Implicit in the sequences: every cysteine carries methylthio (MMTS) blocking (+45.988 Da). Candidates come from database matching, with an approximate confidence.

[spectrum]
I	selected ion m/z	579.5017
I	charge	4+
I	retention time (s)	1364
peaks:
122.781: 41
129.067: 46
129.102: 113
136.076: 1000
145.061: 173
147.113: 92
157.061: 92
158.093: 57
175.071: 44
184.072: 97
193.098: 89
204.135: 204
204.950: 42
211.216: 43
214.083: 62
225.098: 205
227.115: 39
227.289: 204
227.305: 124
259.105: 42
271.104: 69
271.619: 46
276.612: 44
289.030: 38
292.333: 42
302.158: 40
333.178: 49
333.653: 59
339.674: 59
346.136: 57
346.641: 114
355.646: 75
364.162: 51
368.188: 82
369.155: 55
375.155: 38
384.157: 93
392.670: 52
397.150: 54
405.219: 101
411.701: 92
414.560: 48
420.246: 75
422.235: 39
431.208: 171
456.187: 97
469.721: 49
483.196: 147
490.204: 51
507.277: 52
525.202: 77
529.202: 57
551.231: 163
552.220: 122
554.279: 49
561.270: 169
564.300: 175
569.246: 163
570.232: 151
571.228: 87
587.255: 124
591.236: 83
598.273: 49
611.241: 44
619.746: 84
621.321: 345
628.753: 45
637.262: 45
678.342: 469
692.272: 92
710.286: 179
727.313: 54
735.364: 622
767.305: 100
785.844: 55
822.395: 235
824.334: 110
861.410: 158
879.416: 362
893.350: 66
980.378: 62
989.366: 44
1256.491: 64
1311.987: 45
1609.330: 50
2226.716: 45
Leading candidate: HSSGGGSR[Deamidated]GGSSSGGGYGSGGGGSSSVK (prob. 90%)
Chemical formula: C88H139N33O41; Theoretical neutral mass: 2313.9806 Da; Precursor mass error: -1.3 ppm; Cleavages seen: 16 of 27; Observed mass: 2313.978 Da
Fragment ions:
  129.102 y1-H2O+
  136.076 immonium Y
  145.061 internal SG
  147.113 y1+
  157.061 internal SS-H2O
  175.071 internal SS
  225.098 b2+
  259.105 internal SGGG
  276.612 b7-H2O++
  302.158 y7-H2O++
  339.674 y8++
  355.646 b8-NH3++
  364.162 b8++
  368.188 y9++
  369.155 b4+
  384.157 b9-NH3++
  392.670 b9++
  411.701 y10++
  420.246 y4+
  431.208 y11-H2O++
  456.187 b11-NH3++
  483.196 b6+
  507.277 y5+
  552.220 b7-H2O+
  564.300 y6+
  570.232 b7+
  598.273 y15-H2O++
  621.321 y7+
  628.753 b16-NH3++
  637.262 b16++
  678.342 y8+
  710.286 b8-NH3+
  727.313 b8+
  735.364 y9+
  767.305 b9-NH3+
  785.844 y20-H2O++
  822.395 y10+
  824.334 b10-NH3+
  861.410 y11-H2O+
  879.416 y11+
  1256.491 b16-NH3+

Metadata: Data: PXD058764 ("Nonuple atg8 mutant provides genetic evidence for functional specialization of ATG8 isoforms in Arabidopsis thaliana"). Sample source (organism): Arabidopsis thaliana. Conditions of this sample: strain: Col-0; material: seedlings, 7-day-old; extract: streptavidin pull-down of biotinylated proteins, on-bead trypsin digest. Proteolysis: trypsin. Recorded with HCD fragmentation (instrument: Orbitrap Exploris 480).